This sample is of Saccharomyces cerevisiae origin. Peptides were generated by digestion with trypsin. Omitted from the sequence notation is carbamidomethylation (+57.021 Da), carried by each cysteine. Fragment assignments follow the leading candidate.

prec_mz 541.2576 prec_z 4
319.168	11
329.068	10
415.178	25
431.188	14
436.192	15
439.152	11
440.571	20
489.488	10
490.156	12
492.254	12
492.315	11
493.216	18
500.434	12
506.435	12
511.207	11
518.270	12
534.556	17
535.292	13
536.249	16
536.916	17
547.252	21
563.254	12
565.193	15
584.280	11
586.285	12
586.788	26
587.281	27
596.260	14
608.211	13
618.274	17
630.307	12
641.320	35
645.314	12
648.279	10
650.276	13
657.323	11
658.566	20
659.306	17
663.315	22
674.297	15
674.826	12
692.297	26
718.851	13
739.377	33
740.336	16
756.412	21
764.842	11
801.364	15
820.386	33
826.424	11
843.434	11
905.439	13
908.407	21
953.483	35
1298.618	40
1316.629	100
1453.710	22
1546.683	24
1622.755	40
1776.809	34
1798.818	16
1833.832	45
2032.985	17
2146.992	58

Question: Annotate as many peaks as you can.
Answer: 756.41 is y7+, 843.43 is y8+, 586.79 is y12++, 630.31 is y13++, 1316.63 is y14+, 1453.71 is y15+, 820.39 is y17++, 547.25 is y17+++, 1776.81 is y18+, 1833.83 is y19+, 596.26 is b13++, 563.25 is b18+++, 663.32 is b21+++, 739.38 is y7-NH3+, 826.42 is y8-NH3+, 953.48 is y9-H2O+, 1298.62 is y14-H2O+, 1622.76 is y17-NH3+, 908.41 is y19-H2O++, 692.30 is b7-NH3+, 415.18 is b8-NH3++

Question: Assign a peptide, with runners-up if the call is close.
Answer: QSLGHGQ(deam)HGSGSGQSPSPSRGR [90%]

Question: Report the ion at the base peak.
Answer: m/z 1316.629 is labelled y14+, which refers to the last 14 residues (GSGSGQSPSPSRGR), charge 1+.

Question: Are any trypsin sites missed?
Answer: n = 1; after R20.